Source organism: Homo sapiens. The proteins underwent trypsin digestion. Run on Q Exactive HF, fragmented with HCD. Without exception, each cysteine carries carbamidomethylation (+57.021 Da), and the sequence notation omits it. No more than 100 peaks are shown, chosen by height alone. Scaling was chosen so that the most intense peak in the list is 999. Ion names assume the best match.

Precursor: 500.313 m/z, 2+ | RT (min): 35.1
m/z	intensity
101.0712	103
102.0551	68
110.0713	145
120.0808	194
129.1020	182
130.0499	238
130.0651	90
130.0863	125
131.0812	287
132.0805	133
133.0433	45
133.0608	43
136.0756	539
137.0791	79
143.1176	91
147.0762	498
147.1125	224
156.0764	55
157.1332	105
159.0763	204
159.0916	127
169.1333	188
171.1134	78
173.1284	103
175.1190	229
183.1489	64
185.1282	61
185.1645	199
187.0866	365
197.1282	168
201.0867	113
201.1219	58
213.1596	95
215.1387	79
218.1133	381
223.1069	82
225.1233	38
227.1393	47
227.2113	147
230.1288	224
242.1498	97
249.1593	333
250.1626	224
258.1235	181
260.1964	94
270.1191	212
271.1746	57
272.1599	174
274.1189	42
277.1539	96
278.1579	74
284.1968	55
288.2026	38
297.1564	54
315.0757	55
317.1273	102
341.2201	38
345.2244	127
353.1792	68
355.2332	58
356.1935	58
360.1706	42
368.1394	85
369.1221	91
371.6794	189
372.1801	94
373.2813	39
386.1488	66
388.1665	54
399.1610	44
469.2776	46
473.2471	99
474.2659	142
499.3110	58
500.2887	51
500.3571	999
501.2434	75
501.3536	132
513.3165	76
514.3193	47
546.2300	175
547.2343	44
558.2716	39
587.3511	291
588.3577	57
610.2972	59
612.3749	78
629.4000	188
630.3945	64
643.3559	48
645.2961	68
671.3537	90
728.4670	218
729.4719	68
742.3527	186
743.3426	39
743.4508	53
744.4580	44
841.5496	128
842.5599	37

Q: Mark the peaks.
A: 101.0712 Imm-Q, 129.1020 y1-H2O, 130.0863 y1-NH3, 131.0812 a2, 147.1125 y1, 159.0763 b2, 260.1964 y2, 272.1599 b3, 373.2813 y3, 612.3749 y5-NH3, 629.4000 y5, 728.4670 y6, 729.4719 y6 M+1, 841.5496 y7, 842.5599 y7 M+1

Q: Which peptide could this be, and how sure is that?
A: SALVQQLIK [0.99]

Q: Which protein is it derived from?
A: Serine/threonine-protein phosphatase 6 regulatory subunit 3 (PPP6R3, Q5H9R7), residues 478 to 486.

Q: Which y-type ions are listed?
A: y1, y2, y3, y5, y6 and y7.